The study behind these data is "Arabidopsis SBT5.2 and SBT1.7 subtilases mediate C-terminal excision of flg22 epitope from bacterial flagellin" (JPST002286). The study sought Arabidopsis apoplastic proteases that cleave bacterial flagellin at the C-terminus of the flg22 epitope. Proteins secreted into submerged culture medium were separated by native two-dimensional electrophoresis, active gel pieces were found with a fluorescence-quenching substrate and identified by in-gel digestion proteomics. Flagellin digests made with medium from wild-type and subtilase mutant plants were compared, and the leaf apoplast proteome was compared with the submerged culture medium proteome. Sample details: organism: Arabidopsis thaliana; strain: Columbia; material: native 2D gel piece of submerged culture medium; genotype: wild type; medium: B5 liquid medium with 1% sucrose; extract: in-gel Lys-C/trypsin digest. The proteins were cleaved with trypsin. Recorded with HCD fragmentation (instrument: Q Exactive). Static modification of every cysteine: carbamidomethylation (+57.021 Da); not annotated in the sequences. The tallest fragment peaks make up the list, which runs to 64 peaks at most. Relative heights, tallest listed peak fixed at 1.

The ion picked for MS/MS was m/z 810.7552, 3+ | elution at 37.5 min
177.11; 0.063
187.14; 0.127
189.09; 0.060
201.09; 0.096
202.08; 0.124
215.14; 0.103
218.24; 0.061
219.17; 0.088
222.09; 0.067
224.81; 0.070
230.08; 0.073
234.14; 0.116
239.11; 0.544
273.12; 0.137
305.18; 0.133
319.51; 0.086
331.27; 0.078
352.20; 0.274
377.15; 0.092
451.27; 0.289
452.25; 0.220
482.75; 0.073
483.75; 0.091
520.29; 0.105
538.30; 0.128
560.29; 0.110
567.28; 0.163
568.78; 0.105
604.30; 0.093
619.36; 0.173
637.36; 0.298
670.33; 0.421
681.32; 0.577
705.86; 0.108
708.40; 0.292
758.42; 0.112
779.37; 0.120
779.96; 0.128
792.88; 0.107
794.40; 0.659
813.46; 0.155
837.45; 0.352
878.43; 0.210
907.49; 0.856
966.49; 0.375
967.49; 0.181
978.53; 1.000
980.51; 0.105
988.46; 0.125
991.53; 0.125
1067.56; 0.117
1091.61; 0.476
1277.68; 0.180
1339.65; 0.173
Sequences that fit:
1. THIVSVAEETSNALALINDFASK - 99%
Modifications: none
Theoretical neutral mass: 2429.2438 Da
Precursor error: -0.0 ppm
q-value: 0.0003
Measured neutral mass: 2429.244 Da
Peak identities: 189.09 -> int. TS | 201.09 -> int. AE | 202.08 -> int. SN | 230.08 -> int. ND | 234.14 -> y2 | 239.11 -> b2 | 273.12 -> int. SNA | 305.18 -> y3 | 352.20 -> b3 | 377.15 -> int. NDF | 451.27 -> b4 | 452.25 -> y4 | 483.75 -> b9++ | 520.29 -> b5-H2O | 538.30 -> b5 | 567.28 -> y5 | 568.78 -> b11-H2O++ | 619.36 -> b6-H2O | 637.36 -> b6 | 670.33 -> b13++ | 681.32 -> y6 | 708.40 -> b7 | 794.40 -> y7 | 837.45 -> b8 | 907.49 -> y8 | 966.49 -> b9 | 978.53 -> y9 | 1067.56 -> b10 | 1091.61 -> y10 | 1339.65 -> b13